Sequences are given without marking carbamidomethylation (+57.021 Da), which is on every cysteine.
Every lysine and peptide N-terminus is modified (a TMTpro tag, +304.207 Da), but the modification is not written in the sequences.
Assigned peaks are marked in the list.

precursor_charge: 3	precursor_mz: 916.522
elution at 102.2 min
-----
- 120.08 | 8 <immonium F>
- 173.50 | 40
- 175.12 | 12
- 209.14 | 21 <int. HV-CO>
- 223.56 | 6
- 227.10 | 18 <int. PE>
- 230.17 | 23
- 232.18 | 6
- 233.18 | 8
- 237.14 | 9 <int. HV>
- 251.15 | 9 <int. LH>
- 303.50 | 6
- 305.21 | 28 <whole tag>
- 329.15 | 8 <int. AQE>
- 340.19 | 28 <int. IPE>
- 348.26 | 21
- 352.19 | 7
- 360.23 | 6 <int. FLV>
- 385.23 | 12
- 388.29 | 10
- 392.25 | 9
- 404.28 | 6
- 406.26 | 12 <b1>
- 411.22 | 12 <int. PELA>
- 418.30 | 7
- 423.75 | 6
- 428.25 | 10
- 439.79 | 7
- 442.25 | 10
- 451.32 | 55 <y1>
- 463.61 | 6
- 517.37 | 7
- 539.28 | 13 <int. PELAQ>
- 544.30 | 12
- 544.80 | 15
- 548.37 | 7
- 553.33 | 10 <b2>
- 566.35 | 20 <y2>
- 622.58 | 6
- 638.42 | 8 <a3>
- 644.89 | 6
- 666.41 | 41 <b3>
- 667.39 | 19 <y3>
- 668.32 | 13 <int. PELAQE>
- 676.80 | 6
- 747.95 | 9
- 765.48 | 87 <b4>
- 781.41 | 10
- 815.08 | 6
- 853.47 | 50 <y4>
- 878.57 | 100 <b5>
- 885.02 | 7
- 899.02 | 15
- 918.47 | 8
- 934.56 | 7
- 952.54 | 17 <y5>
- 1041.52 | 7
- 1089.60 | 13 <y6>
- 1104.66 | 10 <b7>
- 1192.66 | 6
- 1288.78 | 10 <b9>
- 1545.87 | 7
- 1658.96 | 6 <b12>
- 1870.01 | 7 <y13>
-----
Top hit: TFLVIPELAQELHVWTDK
Reliability: near certain
Formula: C117[13C]14H205N25[15N]4O34
Backbone bonds with an ion: 13 of 17
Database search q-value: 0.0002
Protein match: Cytosolic purine 5'-nucleotidase (Nt5c2, D3ZMY7)
Neutral mass: 2746.544 Da

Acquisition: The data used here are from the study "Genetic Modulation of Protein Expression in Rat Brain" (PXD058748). Sample source (organism): Rattus norvegicus. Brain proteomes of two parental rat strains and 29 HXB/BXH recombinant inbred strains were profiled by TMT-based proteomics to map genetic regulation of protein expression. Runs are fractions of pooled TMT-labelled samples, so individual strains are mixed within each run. For digestion, trypsin was used. Note that the data were acquired on Orbitrap Fusion with HCD fragmentation.